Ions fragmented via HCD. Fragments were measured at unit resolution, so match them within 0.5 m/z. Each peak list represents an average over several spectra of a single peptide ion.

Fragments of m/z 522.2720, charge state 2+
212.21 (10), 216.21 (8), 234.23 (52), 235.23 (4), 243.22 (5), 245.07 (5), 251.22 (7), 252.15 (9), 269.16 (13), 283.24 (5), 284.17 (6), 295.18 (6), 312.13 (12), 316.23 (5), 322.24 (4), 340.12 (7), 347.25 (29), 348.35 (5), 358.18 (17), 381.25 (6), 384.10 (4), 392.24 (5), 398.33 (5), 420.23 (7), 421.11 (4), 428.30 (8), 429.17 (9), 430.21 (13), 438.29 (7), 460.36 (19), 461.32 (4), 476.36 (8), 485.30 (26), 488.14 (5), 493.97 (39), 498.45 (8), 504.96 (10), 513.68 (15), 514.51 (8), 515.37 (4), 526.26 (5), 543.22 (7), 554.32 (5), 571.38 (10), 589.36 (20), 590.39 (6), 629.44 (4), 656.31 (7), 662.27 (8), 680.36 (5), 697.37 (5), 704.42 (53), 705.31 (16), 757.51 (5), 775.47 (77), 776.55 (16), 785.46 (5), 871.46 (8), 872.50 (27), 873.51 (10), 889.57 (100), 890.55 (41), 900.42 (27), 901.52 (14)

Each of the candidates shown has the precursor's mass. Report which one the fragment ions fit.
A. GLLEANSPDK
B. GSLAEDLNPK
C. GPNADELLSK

C

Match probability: 99%
Ions assigned: y2-H2O 216.21 | y2 234.23 | b3-H2O 251.22 | b3-NH3 252.15 | b3 269.16 | y5++ 295.18 | a4 312.13 | b4-H2O 322.24 | b4 340.12 | y3 347.25 | b5-NH3 438.29 | y4 460.36 | y4 iso1 461.32 | y9++ 493.97 | y5-H2O 571.38 | y5 589.36 | y5 iso1 590.39 | b7-NH3 680.36 | b7 697.37 | y6 704.42 | y6 iso1 705.31 | y7-H2O 757.51 | y7 775.47 | y7 iso1 776.55 | y8-H2O 871.46 | y8-NH3 872.50 | y8-NH3 iso1 873.51 | y8 889.57 | y8 iso1 890.55